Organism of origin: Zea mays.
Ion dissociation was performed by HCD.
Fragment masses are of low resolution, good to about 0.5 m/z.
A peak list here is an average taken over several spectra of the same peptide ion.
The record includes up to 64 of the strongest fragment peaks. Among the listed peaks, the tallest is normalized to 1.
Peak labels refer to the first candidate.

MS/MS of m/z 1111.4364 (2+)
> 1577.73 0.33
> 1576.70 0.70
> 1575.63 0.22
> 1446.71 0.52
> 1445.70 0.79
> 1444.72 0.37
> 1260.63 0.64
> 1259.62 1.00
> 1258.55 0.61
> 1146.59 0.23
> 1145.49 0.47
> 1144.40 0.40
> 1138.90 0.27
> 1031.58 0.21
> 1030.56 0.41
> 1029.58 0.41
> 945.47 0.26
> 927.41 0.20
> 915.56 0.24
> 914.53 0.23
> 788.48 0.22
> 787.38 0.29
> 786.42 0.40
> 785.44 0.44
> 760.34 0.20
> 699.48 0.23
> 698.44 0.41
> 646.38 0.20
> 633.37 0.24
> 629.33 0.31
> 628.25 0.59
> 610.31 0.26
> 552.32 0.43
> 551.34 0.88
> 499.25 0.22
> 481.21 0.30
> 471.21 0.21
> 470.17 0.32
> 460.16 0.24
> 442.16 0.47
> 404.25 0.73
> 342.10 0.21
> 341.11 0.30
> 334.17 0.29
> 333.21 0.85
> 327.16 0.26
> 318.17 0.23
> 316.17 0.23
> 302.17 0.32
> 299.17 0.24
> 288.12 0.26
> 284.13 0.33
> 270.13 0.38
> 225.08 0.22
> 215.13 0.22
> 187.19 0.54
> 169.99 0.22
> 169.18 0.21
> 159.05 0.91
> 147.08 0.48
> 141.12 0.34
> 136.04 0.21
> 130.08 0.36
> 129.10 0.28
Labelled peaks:
- 147.08: y(1)
- 333.21: y(2)
- 404.25: y(3)
- 551.34: y(4)
- 698.44: y(5)
- 785.44: y(6)
- 914.53: y(7)
- 1029.58: y(8)
- 1144.40: y(9)
- 1259.62: y(10)
- 1445.70: y(11)
- 1576.70: y(12)
- 288.12: b(3)
- 460.16: b(5)
- 646.38: b(7)
- 129.10: y(1)-H2O
- 316.17: y(2)-NH3
- 141.12: b(2)-H2O
- 270.13: b(3)-H2O
- 327.16: b(4)-H2O
- 442.16: b(5)-H2O
- 499.25: b(6)-H2O
- 628.25: b(7)-H2O
- 945.47: b(9)-H2O
- 552.32: y(4) M+1
- 629.33: b(7)-H2O M+1
- 699.48: y(5) M+1
- 1260.63: y(10) M+1
- 1446.71: y(11) M+1
- 1577.73: y(12) M+1
Peptide: GTEGDGEMWN[Deamidated]DDESFFAWK
Chance of being right: 99%
Elemental formula: C98H128N22O36S | Explained intensity: 56% | Cleavages seen: 14 of 18 | Order not shown by the fragments: G1-E3, G4-D5, G6-E7